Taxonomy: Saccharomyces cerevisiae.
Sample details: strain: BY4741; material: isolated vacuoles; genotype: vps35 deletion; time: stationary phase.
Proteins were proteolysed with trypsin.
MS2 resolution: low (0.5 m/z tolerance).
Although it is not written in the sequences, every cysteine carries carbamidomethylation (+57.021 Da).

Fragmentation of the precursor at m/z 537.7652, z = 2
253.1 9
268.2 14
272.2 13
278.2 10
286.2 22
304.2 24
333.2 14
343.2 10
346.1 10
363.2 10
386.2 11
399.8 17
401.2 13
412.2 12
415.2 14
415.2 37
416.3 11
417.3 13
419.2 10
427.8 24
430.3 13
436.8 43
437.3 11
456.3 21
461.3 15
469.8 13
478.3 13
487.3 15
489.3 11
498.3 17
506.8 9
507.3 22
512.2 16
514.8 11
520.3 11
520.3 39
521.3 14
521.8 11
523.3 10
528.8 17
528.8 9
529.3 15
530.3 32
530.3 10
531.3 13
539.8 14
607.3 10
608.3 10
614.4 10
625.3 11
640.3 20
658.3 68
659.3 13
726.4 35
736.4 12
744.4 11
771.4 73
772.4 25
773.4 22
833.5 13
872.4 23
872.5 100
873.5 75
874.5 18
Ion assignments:
278.2  y2+
286.2  b3-H2O+
304.2  b3+
386.2  y6++
415.2  y3+
416.3  y3+ isotope
417.3  b4+
436.8  y7++
487.3  y8++
512.2  y4-H2O+
528.8  p-H2O++
530.3  y4+
640.3  y5-H2O+
658.3  y5+
659.3  y5+ isotope
771.4  y6+
772.4  y6+ isotope
872.5  y7+
Best hit: TTTLQDHMK
Reliability: near certain
Also possible: none close
Error: -1.6 ppm; Explained intensity: 43%; Protein: Trehalose-phosphatase (TPS2, P31688); Protein positions: 107-115; Species: Saccharomyces cerevisiae; Precursor neutral mass: 1073.516 Da; Peptide ends: one end was not made by the enzyme; Residues the ladder does not order: M8-K9